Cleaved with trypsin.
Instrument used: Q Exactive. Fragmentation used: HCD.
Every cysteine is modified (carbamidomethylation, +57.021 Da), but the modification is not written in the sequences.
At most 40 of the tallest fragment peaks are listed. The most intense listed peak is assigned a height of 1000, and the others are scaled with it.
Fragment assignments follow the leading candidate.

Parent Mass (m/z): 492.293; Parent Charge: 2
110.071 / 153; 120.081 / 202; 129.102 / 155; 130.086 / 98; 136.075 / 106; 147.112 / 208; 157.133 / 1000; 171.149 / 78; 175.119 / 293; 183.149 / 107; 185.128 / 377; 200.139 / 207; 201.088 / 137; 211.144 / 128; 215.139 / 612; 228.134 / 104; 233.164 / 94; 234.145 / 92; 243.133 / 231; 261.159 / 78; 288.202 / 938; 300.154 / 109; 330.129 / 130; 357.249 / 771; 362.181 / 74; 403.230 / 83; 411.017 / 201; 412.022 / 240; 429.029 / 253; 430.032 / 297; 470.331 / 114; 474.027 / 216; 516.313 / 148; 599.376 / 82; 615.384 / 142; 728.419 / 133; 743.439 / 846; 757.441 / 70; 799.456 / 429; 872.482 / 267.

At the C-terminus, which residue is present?
Lysine, K.

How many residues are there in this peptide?
It contains 9 residues.

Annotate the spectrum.
147.112 (y1 +K); 357.249 (y3 +PL); 470.331 (y4 +L); 599.376 (y5 +E); 728.419 (y6 +E); 799.456 (y7 +A); 185.128 (b2 +AL); 129.102 (y1-H2O); 130.086 (y1-NH3); 157.133 (a2); 330.129 (AEE internal)

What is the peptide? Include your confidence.
ALAEELPLK (99%)

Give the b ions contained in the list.
b2.

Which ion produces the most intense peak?
The ion a2 gives the peak at m/z 157.133; it corresponds to the first 2 residues (AL), charge 1+, minus CO.

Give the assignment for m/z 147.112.
The identity of the m/z 147.112 peak is y1: the last residue (K), charge 1+.

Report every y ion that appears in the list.
y1, y3, y4, y5, y6 and y7.